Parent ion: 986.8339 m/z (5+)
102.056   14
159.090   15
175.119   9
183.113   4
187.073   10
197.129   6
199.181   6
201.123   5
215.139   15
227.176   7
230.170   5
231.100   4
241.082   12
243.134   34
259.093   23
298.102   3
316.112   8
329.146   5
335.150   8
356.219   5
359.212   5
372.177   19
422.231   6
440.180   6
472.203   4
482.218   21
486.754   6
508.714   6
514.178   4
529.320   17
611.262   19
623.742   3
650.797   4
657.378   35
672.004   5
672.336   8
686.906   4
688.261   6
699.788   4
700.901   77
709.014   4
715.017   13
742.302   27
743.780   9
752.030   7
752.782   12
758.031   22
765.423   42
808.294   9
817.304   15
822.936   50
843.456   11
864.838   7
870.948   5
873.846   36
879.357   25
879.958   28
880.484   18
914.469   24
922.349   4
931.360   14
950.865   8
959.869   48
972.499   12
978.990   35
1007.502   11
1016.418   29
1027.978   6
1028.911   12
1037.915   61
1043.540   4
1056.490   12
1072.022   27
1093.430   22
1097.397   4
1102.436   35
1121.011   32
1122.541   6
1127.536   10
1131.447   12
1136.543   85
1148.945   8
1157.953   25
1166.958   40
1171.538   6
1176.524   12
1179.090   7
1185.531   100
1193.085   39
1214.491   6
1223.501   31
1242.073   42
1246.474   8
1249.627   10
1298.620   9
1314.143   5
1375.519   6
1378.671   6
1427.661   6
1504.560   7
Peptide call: [+229.1629]-EGIQWEAK[+229.1629]EDNS[+79.9663]EGEEILEEVGGDLEEEDDHHMEFC[+57.0215]R as its M+2 isotope
How sure: high
Mods: a TMT 6/10/11-plex tag on the N-terminus, a TMT 6/10/11-plex tag on K8, phosphorylation on S12 and carbamidomethylation on C36 | Chemical formula: C198[13C]8H310N51[15N]2O81PS2 | Calculated mass: 4927.1156 Da | Intensity explained: 90% | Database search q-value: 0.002 | Protein: Chromodomain-helicase-DNA-binding protein 4 (CHD4, Q14839) | Species: Homo sapiens | Observed mass: 4929.133 Da (M+2 peak)
Annotated peaks:
102.056 imm E
159.090 imm W
175.119 y1+
187.073 int. EG
199.181 int. IL-CO
215.139 int. EI-CO
227.176 int. IL
230.170 tag ion
231.100 int. EE-CO
241.082 int. EE-H2O
243.134 int. EI
259.093 int. EE
298.102 int. EGE-H2O
316.112 int. EGE
329.146 int. VGGD
335.150 y2+
356.219 int. EIL
359.212 b1+
372.177 int. EEI
440.180 y6++
482.218 y3+
508.714 y7++
529.320 b3+
611.262 y4+
623.742 y9++
657.378 b4+
688.261 y10++
700.901 b8++
742.302 y5+
743.780 y11-H2O++
752.782 y11++
765.423 b9++
808.294 y12-H2O++
817.304 y12++
822.936 b10++
843.456 b5+
864.838 y13-H2O++
870.948 b11-H2O++
873.846 y13++
879.357 y6+
879.958 b11++
914.469 b12-H3PO4++
922.349 y14-H2O++
931.360 y14++
950.865 y15-H2O++
959.869 y15++
972.499 b6+
978.990 b13-H3PO4++
1007.502 b14-H3PO4++
1016.418 y7+
1027.978 b13++
1028.911 y17-H2O++
1037.915 y17++
1043.540 b7+
1056.490 b14++
1072.022 b15-H3PO4++
1093.430 y18-H2O++
1102.436 y18++
1121.011 b15++
1131.447 y8+
1136.543 b16-H3PO4++
1157.953 y19-H2O++
1166.958 y19++
1176.524 b16-H2O++
1185.531 b16++
1193.085 b17-H3PO4++
1214.491 y20-H2O++
1223.501 y20++
1242.073 b17++
1246.474 y9+
1249.627 b18-H3PO4++
1298.620 b18++
1314.143 b19-H3PO4++
1375.519 y10+
1378.671 b20-H3PO4++
1427.661 b20++
1504.560 y11+

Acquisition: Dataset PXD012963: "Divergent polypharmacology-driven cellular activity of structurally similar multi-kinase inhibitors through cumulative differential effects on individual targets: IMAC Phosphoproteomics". The sample material stems from Homo sapiens. The study compares two structurally related multi-kinase inhibitors, foretinib and cabozantinib, in lung cancer cells to explain their different anticancer activity. This dataset holds IMAC phosphoproteomics of H1155 cells treated with either drug or DMSO in duplicate, with all six samples combined in one TMT 6-plex pool and split into fractions. Sample conditions: strain: NCI-H1155; material: cells; health: lung cancer cell line; dose: 1 µM; time: 3 h; extract: IMAC phosphopeptide enrichment; tmt channels: DMSO vehicle, foretinib, cabozantinib (duplicates each). The peptides result from digestion with trypsin. Which instrument? Q Exactive.